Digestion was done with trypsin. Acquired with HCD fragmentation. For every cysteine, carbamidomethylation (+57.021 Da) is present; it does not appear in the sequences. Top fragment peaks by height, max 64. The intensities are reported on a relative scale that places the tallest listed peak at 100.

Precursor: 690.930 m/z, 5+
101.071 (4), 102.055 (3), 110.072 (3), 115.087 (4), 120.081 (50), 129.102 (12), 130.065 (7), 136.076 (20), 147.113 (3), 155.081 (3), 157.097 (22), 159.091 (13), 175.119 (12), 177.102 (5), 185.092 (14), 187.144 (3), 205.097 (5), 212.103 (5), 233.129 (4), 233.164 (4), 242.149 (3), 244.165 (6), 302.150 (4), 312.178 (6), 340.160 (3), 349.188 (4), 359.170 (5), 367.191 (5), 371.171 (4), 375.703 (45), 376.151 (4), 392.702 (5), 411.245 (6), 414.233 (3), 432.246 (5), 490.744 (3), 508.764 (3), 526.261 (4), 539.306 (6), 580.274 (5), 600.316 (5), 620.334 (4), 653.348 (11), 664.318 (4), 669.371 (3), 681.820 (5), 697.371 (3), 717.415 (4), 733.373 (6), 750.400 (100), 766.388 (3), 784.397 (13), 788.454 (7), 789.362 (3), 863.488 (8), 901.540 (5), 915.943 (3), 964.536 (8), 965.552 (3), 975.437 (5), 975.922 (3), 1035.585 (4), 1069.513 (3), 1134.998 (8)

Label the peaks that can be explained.
750.400 is y_6; 120.081 is immonium F; 375.703 is y_6 2+; 157.097 is a_2; 136.076 is immonium Y; 185.092 is b_2; 159.091 is immonium W; 784.397 is b_7; 175.119 is y_1; 653.348 is y_5; 863.488 is y_7; 964.536 is y_8; 1134.998 is b_20 2+; 539.306 is y_4; 312.178 is y_2; 733.373 is y_6-NH3; 411.245 is y_3; 432.246 is y_7 2+; 205.097 is int. GF; 367.191 is y_6-NH3 2+; 580.274 is b_10 2+; 212.103 is int. PN; 177.102 is int. GF-CO; 392.702 is b_7 2+; 371.171 is b_3; 376.151 is int. DPY; 101.071 is immonium Q; 620.334 is y_11 2+; 697.371 is int. PWGKLD; 414.233 is int. GKLD; 102.055 is immonium E; 766.388 is b_7-H2O; 110.072 is immonium H; 669.371 is b_6; 340.160 is int. PNQ

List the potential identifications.
SPWGKLDPYDSSEDDKEYVGFATLPNQVHR
Assignment confidence: 0.99

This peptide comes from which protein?
Septin-4 (SEPTIN4, O43236), residues 107 to 136.

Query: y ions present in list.
y1, y2, y3, y4, y5, y6, y7, y8 and y11.

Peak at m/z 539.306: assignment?
Assignment for m/z 539.306: y_4, i.e. the last 4 residues (QVHR), charge 1+.